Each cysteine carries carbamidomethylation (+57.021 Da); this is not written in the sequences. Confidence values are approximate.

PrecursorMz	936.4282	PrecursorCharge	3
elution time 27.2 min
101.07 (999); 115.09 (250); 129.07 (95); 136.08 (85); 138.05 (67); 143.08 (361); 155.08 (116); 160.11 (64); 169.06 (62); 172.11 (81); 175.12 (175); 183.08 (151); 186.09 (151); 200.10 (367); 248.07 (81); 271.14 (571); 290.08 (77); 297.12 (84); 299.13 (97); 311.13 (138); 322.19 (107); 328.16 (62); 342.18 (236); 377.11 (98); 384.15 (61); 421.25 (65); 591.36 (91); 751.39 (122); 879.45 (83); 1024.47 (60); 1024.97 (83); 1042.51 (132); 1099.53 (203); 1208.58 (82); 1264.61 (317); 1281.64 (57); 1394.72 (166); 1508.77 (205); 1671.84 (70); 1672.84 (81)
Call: no peptide assigned

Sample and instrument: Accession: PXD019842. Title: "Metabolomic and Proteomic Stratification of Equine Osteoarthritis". The specimen is from Equus caballus. Sample conditions: material: synovial fluid; extract: ProteoMiner depleted. Protein digestion was performed with trypsin. Which instrument? Q Exactive.